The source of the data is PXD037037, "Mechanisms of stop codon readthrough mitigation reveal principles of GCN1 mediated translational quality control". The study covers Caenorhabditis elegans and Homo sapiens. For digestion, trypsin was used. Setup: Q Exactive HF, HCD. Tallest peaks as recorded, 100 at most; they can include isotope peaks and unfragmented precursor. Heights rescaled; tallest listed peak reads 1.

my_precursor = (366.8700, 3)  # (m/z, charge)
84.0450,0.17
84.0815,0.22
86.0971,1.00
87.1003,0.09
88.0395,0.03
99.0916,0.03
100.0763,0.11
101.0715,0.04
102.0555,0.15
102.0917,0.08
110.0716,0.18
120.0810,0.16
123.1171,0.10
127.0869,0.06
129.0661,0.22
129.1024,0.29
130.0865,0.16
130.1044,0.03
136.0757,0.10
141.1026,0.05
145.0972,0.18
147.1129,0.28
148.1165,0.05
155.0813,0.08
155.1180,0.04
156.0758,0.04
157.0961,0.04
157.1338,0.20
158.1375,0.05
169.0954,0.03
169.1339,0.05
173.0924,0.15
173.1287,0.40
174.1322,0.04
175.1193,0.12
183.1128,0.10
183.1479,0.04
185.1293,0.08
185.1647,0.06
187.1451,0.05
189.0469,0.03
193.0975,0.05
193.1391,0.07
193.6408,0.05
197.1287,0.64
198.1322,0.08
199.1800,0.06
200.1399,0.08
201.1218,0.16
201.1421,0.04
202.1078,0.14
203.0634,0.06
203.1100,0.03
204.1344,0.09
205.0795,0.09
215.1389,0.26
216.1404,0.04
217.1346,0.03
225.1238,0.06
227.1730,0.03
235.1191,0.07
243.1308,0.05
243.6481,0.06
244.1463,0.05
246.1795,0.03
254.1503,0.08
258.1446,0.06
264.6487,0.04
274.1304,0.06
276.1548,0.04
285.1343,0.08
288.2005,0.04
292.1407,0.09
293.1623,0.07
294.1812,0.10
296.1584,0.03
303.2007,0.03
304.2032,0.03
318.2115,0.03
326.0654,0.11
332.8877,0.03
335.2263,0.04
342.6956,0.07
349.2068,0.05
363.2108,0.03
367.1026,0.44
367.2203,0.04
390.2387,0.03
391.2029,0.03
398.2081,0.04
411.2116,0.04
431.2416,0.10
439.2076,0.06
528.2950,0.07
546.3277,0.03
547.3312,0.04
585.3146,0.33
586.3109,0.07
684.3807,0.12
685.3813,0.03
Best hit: EIATVGPHFK
ID confidence: 99%
Close rivals: none
Modifications: none; Formula: C51H79N13O14; Calculated monoisotopic mass: 1097.5869 Da; Bonds covered: 7 of 9; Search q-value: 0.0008; Protein: Large ribosomal subunit protein uL30 (rpl-7, O01802); Species: Caenorhabditis elegans; Observed mass: 1097.588 Da; Termini: one end was not made by the enzyme
Fragment matches: immonium L/I = 86.10, y5 = 585.31, y1-H2O = 129.10, y1 = 147.11, a2 = 215.14, immonium K-NH3 = 84.08, immonium H = 110.07, immonium E-H2O = 84.05, immonium F = 120.08, y1-NH3 = 130.09, a1 = 102.06, y6 = 684.38, y3 = 431.24, y2 = 294.18, immonium L/I isotope = 87.10, int(GPH) = 292.14, int(VGP) = 254.15, y6++ = 342.70, y4 = 528.30, y5++ = 293.16, int(TVG) = 258.14, b2-H2O = 225.12, int(GPHF) = 439.21, b2 = 243.13, y1 isotope = 148.12, a2 isotope = 216.14, y4++ = 264.65, b3-H2O = 296.16, y1-H2O isotope = 130.10, y6 isotope = 685.38